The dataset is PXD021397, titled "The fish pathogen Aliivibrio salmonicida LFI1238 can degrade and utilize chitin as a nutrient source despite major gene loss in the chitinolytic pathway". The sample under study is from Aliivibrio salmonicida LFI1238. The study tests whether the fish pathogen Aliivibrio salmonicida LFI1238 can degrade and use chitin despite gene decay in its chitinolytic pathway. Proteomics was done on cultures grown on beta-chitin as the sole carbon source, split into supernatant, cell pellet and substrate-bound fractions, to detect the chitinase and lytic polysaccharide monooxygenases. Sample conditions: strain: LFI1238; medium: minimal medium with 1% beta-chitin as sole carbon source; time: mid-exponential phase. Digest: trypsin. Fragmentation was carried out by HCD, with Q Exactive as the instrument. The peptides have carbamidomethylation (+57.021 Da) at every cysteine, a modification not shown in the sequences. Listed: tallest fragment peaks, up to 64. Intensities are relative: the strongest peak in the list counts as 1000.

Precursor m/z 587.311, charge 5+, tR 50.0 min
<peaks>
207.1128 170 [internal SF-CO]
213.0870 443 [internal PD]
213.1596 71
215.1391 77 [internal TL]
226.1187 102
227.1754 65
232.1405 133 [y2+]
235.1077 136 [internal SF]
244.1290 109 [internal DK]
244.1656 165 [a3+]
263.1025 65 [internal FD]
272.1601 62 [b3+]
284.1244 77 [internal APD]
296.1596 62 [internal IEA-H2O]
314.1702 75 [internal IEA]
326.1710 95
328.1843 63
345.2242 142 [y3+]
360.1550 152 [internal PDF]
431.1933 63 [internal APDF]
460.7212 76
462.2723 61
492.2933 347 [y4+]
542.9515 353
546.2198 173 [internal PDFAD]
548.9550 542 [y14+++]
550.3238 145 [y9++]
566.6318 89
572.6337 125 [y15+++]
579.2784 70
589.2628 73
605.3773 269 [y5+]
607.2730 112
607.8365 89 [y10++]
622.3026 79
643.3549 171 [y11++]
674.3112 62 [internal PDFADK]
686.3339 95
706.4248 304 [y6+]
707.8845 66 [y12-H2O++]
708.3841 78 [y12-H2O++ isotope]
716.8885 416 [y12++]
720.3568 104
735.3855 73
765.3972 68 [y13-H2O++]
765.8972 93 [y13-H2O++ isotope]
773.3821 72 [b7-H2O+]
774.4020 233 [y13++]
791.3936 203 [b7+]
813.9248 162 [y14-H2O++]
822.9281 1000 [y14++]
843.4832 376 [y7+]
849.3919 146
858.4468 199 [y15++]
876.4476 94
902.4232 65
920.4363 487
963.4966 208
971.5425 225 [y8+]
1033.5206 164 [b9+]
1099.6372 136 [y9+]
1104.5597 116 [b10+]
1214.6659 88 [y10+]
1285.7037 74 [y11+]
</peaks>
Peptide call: ALSFDKEIEALAPDFADKQHTLFLGR
ID confidence: 90%
Alternative assignments: ALSFDKEEIALAPDFADKQHTLFLGR (10%)
Mods: none
Elemental formula: C134H206N34O40
Calculated mass: 2931.5131 Da
Bond coverage: 18 of 25
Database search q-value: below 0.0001
Organism: Aliivibrio salmonicida
Measured neutral mass: 2931.519 Da